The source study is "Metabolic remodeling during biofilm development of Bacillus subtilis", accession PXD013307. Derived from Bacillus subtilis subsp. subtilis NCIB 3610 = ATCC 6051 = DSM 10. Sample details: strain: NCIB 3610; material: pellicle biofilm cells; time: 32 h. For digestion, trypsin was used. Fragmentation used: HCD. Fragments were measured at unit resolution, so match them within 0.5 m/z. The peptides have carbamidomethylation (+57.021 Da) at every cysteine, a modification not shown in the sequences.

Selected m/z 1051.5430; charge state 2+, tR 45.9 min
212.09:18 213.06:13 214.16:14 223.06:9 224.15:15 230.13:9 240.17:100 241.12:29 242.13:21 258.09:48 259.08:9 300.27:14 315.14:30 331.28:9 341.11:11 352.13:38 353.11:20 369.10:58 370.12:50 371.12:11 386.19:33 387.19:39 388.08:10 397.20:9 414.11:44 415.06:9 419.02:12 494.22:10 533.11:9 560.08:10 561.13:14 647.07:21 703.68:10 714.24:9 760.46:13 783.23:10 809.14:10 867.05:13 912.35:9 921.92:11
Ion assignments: 560.08 (y6), 647.07 (y7 +S), 760.46 (y8 +I), 867.05 (y17^2), 783.23 (b7), 224.15 (b2-H2O), 352.13 (b3-H2O), 214.16 (a2)
Call: QLQPCGVPGELYISGASVAR, probability 90%
PTMs: only the fixed ones | Error: +4.2 ppm | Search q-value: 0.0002 | From protein: Plipastatin synthase subunit D (ppsD, P94459) | Taxon: Bacillus subtilis | Neutral mass: 2101.071 Da | Order not fixed by the main ion series: Q1-Q3, P4-V7, P8-Y12, G15-R20